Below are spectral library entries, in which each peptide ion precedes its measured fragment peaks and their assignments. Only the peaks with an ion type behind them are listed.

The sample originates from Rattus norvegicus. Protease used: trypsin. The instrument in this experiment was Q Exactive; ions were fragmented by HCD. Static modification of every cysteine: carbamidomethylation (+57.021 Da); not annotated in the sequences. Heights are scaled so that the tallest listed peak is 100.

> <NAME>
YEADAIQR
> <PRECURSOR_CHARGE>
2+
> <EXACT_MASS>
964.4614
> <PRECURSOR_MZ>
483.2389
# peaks
Peak: 158.093 / 4 <y1-NH3>
Peak: 175.119 / 27 <y1>
Peak: 286.150 / 10 <y2-NH3>
Peak: 303.177 / 17 <y2>
Peak: 316.114 / 5 <int EAD>
Peak: 399.234 / 5 <y3-NH3>
Peak: 416.262 / 20 <y3>
Peak: 487.298 / 43 <y4>
Peak: 784.394 / 7 <y7-H2O>
Peak: 785.383 / 6 <y7-NH3>
Peak: 802.405 / 100 <y7>
Confidence in the match: 0.98

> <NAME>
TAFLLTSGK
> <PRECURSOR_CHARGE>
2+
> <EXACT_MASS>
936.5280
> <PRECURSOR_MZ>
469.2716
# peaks
Peak: 145.097 / 100 <a2>
Peak: 147.113 / 16 <y1>
Peak: 155.082 / 4 <b2-H2O>
Peak: 173.092 / 49 <b2>
Peak: 186.124 / 6 <y2-H2O>
Peak: 187.144 / 11 <int LT-CO>
Peak: 191.118 / 11 <int AF-CO>
Peak: 197.129 / 7 <int LT-H2O>
Peak: 199.180 / 4 <int LL-CO>
Peak: 204.135 / 16 <y2>
Peak: 215.140 / 9 <int LT>
Peak: 219.114 / 5 <int AF>
Peak: 227.177 / 4 <int LL>
Peak: 233.165 / 32 <int FL-CO>
Peak: 261.159 / 26 <int FL>
Peak: 273.157 / 3 <y3-H2O>
Peak: 291.166 / 31 <y3>
Peak: 302.152 / 3 <b3-H2O>
Peak: 320.160 / 17 <b3>
Peak: 332.199 / 4 <int AFL>
Peak: 392.213 / 40 <y4>
Peak: 487.288 / 5 <y5-H2O>
Peak: 505.297 / 48 <y5>
Peak: 618.381 / 36 <y6>
Peak: 765.449 / 58 <y7>
Peak: 836.491 / 7 <y8>
Confidence in the match: 0.99

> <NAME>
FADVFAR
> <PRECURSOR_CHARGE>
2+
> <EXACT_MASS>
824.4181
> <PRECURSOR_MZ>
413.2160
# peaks
Peak: 158.092 / 6 <y1-NH3>
Peak: 175.119 / 29 <y1>
Peak: 187.071 / 3 <int AD>
Peak: 187.108 / 9 <int DV-CO>
Peak: 191.118 / 88 <a2>
Peak: 215.103 / 5 <int DV>
Peak: 219.113 / 27 <b2>
Peak: 229.130 / 9 <y2-NH3>
Peak: 246.157 / 8 <y2>
Peak: 286.141 / 4 <int ADV>
Peak: 334.140 / 15 <b3>
Peak: 362.171 / 5 <int DVF>
Peak: 376.196 / 10 <y3-NH3>
Peak: 393.224 / 27 <y3>
Peak: 405.213 / 3 <a4>
Peak: 433.207 / 3 <b4>
Peak: 492.292 / 54 <y4>
Peak: 590.290 / 2 <y5-NH3>
Peak: 607.319 / 100 <y5>
Peak: 678.355 / 58 <y6>
Confidence in the match: 0.99

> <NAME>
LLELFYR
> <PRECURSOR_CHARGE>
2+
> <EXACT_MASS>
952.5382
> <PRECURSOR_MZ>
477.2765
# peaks
Peak: 158.093 / 9 <y1-NH3>
Peak: 175.120 / 28 <y1>
Peak: 199.181 / 100 <a2>
Peak: 215.139 / 15 <int LE-CO>
Peak: 227.176 / 39 <b2>
Peak: 243.133 / 15 <int LE>
Peak: 321.156 / 10 <y2-NH3>
Peak: 338.184 / 8 <y2>
Peak: 468.225 / 11 <y3-NH3>
Peak: 485.250 / 16 <y3>
Peak: 598.332 / 34 <y4>
Peak: 709.361 / 10 <y5-H2O>
Peak: 727.376 / 73 <y5>
Peak: 840.457 / 25 <y6>
Confidence in the match: 0.99